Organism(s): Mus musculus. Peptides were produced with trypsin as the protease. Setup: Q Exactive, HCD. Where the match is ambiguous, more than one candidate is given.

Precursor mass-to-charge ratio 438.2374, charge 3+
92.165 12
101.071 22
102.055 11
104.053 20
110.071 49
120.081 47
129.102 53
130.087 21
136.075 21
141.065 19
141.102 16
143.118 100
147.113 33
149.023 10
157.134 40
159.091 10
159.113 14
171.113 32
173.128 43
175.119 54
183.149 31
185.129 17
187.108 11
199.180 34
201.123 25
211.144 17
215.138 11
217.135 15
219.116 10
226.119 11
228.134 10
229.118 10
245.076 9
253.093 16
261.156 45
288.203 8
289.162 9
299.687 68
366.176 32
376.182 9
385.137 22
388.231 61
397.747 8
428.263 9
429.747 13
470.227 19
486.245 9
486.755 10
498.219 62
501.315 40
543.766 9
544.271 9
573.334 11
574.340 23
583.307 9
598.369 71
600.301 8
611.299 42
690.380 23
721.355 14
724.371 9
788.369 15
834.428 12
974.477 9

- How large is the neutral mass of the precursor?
  Taking the proton mass 1.00728 off the m/z and then multiplying by 3 gives 1311.690 Da.

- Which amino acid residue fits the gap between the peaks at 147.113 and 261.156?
  Here the gap is 114.043, a match for asparagine (N) with its residue mass of 114.043.

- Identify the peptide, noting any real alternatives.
  #1 ILDHLTMIDNK [99%]

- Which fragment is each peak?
  y1 147.11
y2 261.16
y3 376.18
y6 721.36
y9++ 543.77
y10++ 600.30
y1-H2O 129.10
y1-NH3 130.09
b5-H2O 574.34
a2 199.18
immonium M 104.05
immonium H 110.07
y9++ isotope 544.27

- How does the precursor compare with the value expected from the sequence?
  With a calculated m/z of 438.2358, the error comes to +3.6 ppm.

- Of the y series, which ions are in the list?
  y1, y2, y3, y6, y9 and y10.

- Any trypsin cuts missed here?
  It has none.